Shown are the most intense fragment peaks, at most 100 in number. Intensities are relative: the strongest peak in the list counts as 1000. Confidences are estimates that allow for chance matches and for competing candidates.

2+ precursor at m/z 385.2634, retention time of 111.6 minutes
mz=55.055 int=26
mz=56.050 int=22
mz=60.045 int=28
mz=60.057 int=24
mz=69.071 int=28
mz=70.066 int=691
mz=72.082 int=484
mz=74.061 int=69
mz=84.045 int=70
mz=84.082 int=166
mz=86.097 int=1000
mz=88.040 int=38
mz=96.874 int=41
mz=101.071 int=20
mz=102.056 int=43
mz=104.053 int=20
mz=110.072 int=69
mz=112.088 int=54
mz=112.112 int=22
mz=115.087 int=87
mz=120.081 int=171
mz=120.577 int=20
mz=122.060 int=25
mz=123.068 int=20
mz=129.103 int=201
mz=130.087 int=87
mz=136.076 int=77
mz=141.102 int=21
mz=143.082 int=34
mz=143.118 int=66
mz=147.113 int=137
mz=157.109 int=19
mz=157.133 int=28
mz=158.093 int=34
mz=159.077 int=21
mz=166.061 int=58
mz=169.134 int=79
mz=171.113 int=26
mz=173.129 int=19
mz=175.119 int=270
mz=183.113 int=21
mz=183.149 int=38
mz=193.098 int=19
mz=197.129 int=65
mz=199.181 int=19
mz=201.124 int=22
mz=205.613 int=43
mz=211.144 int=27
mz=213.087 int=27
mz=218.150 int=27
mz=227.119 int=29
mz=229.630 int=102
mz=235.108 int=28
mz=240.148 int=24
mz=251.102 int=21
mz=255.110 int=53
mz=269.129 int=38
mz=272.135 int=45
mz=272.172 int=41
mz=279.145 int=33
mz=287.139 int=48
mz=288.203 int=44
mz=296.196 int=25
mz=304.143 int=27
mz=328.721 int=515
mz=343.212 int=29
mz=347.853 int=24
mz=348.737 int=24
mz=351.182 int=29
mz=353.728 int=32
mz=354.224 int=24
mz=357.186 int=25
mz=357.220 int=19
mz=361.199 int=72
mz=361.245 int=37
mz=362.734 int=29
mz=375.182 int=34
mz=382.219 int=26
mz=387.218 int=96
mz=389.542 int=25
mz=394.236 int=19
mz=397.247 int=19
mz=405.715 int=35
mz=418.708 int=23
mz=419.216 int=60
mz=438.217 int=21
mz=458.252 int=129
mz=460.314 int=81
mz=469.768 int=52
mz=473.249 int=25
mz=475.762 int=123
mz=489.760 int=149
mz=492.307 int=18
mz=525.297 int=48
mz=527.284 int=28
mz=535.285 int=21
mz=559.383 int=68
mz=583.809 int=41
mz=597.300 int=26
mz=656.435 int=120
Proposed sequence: IPVVTLK (0.95)
Modifications: none | Molecular formula: C37H68N8O9 | Calculated mass: 768.5109 Da | Precursor error: +1.7 ppm | Share of listed intensity explained: 53% | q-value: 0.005 | Precursor neutral mass: 768.512 Da | Specificity: one end was not made by the enzyme | Order not fixed by the main ion series: T5-L6
Peak assignments: 70.066 is imm. P, 72.082 is imm. V, 74.061 is imm. T, 84.082 is imm. K-NH3, 86.097 is imm. L/I, 129.103 is y1-H2O, 130.087 is y1-NH3, 147.113 is y1, 169.134 is internal-PV-CO, 173.129 is internal-VT-CO, 183.113 is internal-VT-H2O, 183.149 is a2, 197.129 is internal-PV, 201.124 is internal-VT, 211.144 is b2, 296.196 is internal-PVV, 328.721 is y6²⁺, 361.245 is y3, 397.247 is internal-PVVT, 460.314 is y4, 559.383 is y5, 656.435 is y6

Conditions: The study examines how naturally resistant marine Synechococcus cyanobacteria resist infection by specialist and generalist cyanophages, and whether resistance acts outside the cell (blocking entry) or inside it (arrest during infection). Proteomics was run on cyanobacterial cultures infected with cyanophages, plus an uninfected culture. Recorded for this sample: organism: Synechococcus; treatment: cyanophage infection. Digestion was done with trypsin. MS instrument: Q Exactive | fragmentation: HCD.